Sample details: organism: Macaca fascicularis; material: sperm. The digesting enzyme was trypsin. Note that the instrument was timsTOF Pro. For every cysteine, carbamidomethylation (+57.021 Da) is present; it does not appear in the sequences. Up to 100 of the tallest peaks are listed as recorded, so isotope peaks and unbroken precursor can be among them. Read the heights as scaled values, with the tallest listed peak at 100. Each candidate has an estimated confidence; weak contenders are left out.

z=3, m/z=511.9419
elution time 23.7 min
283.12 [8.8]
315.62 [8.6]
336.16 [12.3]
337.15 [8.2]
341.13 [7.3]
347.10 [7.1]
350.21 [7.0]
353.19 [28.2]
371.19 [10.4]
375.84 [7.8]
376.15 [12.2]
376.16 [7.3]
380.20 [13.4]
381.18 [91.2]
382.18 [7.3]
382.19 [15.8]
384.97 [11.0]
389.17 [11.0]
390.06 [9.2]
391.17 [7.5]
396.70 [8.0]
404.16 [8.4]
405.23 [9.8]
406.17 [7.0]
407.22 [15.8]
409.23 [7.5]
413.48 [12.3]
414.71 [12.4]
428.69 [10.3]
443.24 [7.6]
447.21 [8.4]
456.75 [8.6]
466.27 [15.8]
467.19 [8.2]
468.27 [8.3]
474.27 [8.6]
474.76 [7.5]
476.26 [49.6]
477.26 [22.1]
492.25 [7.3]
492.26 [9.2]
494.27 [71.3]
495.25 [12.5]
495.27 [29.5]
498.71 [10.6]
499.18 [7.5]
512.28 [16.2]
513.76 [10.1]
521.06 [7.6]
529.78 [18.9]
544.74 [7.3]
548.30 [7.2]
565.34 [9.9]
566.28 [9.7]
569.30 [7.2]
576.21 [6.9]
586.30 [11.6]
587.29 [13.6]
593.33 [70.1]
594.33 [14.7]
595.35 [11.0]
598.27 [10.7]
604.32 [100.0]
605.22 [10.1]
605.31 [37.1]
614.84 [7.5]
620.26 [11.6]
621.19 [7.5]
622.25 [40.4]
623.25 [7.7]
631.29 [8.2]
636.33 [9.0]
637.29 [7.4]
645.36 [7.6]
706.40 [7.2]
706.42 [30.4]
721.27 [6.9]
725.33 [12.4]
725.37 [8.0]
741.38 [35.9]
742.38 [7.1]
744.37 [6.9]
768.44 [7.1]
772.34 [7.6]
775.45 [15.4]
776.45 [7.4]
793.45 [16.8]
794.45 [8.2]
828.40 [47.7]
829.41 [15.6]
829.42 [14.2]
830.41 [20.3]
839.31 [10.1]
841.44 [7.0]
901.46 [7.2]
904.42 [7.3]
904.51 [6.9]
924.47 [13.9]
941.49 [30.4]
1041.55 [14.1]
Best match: none found
Observed mass: 1532.804 Da